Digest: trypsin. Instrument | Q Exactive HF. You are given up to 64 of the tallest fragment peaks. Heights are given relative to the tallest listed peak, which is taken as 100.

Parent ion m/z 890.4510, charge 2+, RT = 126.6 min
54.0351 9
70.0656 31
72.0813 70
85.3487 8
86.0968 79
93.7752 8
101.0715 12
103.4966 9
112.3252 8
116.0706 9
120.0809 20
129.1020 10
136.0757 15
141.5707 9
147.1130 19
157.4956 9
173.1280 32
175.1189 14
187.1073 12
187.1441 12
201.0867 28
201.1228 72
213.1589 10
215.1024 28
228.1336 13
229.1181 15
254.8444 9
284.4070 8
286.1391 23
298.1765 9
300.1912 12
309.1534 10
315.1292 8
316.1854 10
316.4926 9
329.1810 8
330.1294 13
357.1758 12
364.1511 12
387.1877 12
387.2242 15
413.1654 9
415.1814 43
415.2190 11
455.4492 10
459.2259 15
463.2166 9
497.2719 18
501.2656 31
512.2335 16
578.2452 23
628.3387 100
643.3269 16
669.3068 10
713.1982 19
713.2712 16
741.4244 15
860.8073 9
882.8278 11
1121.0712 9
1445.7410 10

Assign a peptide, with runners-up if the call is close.
DVAEYVNTFLPDQIR
Conf.: high

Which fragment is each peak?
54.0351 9 unassigned
70.0656 31 P immonium
72.0813 70 V immonium
85.3487 8 unassigned
86.0968 79 L/I immonium
93.7752 8 unassigned
101.0715 12 Q immonium
103.4966 9 unassigned
112.3252 8 unassigned
116.0706 9 unassigned
120.0809 20 F immonium
129.1020 10 unassigned
136.0757 15 Y immonium
141.5707 9 unassigned
147.1130 19 unassigned
157.4956 9 unassigned
173.1280 32 unassigned
175.1189 14 y1
187.1073 12 a2
187.1441 12 unassigned
201.0867 28 AE internal
201.1228 72 unassigned
213.1589 10 unassigned
215.1024 28 b2
228.1336 13 unassigned
229.1181 15 unassigned
254.8444 9 unassigned
284.4070 8 unassigned
286.1391 23 b3
298.1765 9 unassigned
300.1912 12 unassigned
309.1534 10 unassigned
315.1292 8 unassigned
316.1854 10 unassigned
316.4926 9 unassigned
329.1810 8 unassigned
330.1294 13 unassigned
357.1758 12 DQI internal
364.1511 12 AEY internal
387.1877 12 a4
387.2242 15 unassigned
413.1654 9 unassigned
415.1814 43 b4
415.2190 11 unassigned
455.4492 10 unassigned
459.2259 15 unassigned
463.2166 9 VAEY internal
497.2719 18 unassigned
501.2656 31 unassigned
512.2335 16 unassigned
578.2452 23 b5
628.3387 100 y5
643.3269 16 unassigned
669.3068 10 unassigned
713.1982 19 unassigned
713.2712 16 unassigned
741.4244 15 y6
860.8073 9 unassigned
882.8278 11 unassigned
1121.0712 9 unassigned
1445.7410 10 unassigned

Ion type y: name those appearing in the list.
y1, y5 and y6.

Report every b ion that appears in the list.
b2, b3, b4 and b5.